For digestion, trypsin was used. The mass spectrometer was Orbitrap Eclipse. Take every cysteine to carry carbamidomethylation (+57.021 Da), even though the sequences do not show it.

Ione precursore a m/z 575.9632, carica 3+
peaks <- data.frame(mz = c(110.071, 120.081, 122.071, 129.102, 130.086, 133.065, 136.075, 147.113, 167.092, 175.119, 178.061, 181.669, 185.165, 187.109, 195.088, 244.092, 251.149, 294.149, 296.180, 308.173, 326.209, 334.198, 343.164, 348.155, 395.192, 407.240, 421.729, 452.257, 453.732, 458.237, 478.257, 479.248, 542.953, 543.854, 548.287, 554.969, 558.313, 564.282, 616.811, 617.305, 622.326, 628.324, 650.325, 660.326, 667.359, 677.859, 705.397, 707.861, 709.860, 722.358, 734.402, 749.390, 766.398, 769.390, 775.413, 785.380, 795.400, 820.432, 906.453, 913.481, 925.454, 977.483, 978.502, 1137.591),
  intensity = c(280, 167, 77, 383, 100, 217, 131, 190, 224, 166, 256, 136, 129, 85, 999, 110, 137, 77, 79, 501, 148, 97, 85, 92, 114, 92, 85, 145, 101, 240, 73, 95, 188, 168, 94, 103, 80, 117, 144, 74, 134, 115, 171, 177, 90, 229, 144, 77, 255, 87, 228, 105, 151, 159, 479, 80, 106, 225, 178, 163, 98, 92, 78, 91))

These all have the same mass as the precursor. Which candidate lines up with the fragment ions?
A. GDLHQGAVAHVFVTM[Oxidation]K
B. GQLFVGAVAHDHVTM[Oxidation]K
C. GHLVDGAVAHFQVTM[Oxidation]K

Answer: C
Looking at matched b and y ions, we get 4 for A, 5 for B and 19 for C.

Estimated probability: 99%
What each peak is: 110.071 is imm H; 120.081 is imm F; 129.102 is y1-H2O+; 130.086 is y1-NH3+; 147.113 is y1+; 167.092 is a2+; 195.088 is b2+; 244.092 is DGA internal; 251.149 is HL internal; 294.149 is y2+; 308.173 is b3+; 395.192 is y3+; 407.240 is b4+; 421.729 is y7-CH4SO++; 453.732 is y7++; 479.248 is b10++; 616.811 is b12++; 622.326 is y5+; 628.324 is y12-CH4SO++; 650.325 is b7+; 660.326 is y12++; 677.859 is y13-CH4SO++; 705.397 is y6-CH4SO+; 707.861 is b14-H2O++; 709.860 is y13++; 734.402 is y14-CH4SO++; 749.390 is b8+; 766.398 is y14++; 769.390 is y6+; 820.432 is b9+; 906.453 is y7+; 977.483 is y8+